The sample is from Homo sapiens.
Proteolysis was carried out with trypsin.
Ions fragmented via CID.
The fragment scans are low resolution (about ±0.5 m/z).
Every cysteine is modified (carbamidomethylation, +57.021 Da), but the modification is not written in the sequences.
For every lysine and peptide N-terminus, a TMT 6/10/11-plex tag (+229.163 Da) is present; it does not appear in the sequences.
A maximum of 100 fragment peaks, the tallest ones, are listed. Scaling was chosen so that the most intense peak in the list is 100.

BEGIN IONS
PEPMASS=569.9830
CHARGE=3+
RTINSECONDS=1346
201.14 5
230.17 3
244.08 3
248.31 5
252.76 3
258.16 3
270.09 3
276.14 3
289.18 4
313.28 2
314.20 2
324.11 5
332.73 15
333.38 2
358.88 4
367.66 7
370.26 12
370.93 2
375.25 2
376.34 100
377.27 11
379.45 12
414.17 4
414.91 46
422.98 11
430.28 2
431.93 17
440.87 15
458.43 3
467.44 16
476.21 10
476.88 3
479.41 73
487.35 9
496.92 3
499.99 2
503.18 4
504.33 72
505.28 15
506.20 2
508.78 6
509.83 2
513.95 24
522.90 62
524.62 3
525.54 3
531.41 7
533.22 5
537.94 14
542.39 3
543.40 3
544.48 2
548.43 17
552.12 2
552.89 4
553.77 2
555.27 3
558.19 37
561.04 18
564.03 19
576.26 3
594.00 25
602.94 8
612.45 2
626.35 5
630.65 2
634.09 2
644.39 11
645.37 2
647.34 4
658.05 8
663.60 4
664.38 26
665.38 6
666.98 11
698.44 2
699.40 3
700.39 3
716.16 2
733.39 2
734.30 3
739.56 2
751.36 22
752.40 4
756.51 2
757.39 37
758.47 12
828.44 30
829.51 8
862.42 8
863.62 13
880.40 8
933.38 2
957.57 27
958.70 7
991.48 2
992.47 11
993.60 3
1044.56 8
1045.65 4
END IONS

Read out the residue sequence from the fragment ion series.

The precursor ion at m/z 569.9830 carries charge 3+, so its neutral mass is 1706.927 Da.

The y series goes from the C-terminus, and its starting value is water plus a proton (19.018):
y1 376.34: +357.32 = K(+229.16)
y2 504.33: +127.99 = Q
y3 664.38: +160.05 = C(+57.02)
y4 751.36: +86.98 = S
y5 880.40: +129.04 = E
From the last y ion up to MH+: 827.53 = unidentified residues

b fragments, read from the N-terminus, starting with one proton (1.007):
b2 430.28: +429.27 = possibly A + E, or L/I + S, or T + V, after taking off the terminal +229.16 (order not shown)
b3 543.40: +113.12 = L/I
b4 644.39: +100.99 = T
b5 757.39: +113.00 = L/I
b6 828.44: +71.05 = A
b7 957.57: +129.13 = E
b8 1044.56: +86.99 = S
Remaining mass between the last b ion and MH+ - H2O: 645.36 = unidentified residues

Sequence with mass gaps: [429.27]LTLAESCQK. Leu and Ile weigh the same, so both are written L.

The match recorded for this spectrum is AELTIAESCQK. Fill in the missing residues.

[TMT6plex]-AE accounts for the 429.27 gap (calc. 429.243).
Its calculated mass is 1706.928 Da, and the precursor gives 1706.927.

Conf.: 0.99
Assigned peaks: 332.73: y3++, 370.26: b5-H2O++, 376.34: y1+, 377.27: y1+ 13C, 379.45: b5++, 414.91: b6++, 430.28: b2+, 431.93: y5-H2O++, 440.87: y5++, 467.44: y6-H2O++, 476.21: y6++, 479.41: b7++, 487.35: y2-NH3+, 504.33: y2+, 505.28: y2+ 13C, 513.95: b8-H2O++, 522.90: b8++, 543.40: b3+, 564.03: parent-H2O+++, 594.00: b9-H2O++, 602.94: b9++, 626.35: b4-H2O+, 644.39: b4+, 645.37: b4+ 13C, 647.34: y3-NH3+, 664.38: y3+, 665.38: y3+ 13C, 666.98: b10++, 733.39: y4-H2O+, 751.36: y4+, 752.40: y4+ 13C, 757.39: b5+, 758.47: b5+ 13C, 828.44: b6+, 829.51: b6+ 13C, 880.40: y5+, 957.57: b7+, 958.70: b7+ 13C, 1044.56: b8+, 1045.65: b8+ 13C